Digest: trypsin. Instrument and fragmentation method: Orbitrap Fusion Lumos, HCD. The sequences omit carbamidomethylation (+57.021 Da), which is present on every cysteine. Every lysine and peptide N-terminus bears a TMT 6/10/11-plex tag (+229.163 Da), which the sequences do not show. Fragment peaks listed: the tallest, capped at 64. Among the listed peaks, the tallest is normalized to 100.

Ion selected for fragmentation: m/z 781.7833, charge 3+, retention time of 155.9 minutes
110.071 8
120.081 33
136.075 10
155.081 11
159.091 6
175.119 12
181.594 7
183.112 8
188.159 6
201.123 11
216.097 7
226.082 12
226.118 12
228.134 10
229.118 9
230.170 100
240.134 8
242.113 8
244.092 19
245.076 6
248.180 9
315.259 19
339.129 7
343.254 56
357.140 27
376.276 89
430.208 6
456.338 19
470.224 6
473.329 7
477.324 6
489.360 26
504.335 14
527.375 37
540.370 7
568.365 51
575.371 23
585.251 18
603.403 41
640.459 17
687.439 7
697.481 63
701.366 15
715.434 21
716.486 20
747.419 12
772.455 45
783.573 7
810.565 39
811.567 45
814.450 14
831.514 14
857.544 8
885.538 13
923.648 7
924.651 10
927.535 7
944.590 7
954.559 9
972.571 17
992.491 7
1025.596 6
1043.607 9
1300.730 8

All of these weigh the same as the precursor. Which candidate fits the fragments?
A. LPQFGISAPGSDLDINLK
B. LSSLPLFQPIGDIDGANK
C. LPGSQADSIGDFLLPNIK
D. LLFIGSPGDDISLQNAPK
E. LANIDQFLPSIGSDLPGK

A
Per candidate, the matched b and y ions number 14 for A, 2 for B, 4 for C, 6 for D and 2 for E.

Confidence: 0.99
Fragment matches:
* 120.081 = immonium F
* 155.081 = internal-PG
* 183.112 = internal-IS-H2O
* 201.123 = internal-IS
* 226.118 = internal-PQ
* 228.134 = internal-IN
* 229.118 = internal-DL
* 230.170 = whole tag
* 242.113 = internal-PGS
* 315.259 = a1+
* 343.254 = b1+
* 357.140 = internal-PGSD
* 376.276 = y1+
* 430.208 = internal-PQFG
* 470.224 = internal-PGSDL
* 489.360 = y2+
* 540.370 = a3+
* 568.365 = b3+
* 585.251 = internal-PGSDLD
* 603.403 = y3+
* 687.439 = a4+
* 715.434 = b4+
* 716.486 = y4+
* 772.455 = b5+
* 831.514 = y5+
* 857.544 = a6+
* 885.538 = b6+
* 944.590 = y6+
* 954.559 = b7-H2O+
* 972.571 = b7+
* 1025.596 = b8-H2O+
* 1043.607 = b8+
* 1300.730 = y10+
Likely co-fragmented peptide: ILAIGLINEALDEGDAQK, charge 3, m/z 781.12; its peaks: b2+ 456.338, y2+ 504.335, b3+ 527.375, y3+ 575.371, b4+ 640.459, b5+ 697.481, y5+ 747.419, b6+ 810.565, b7+ 923.648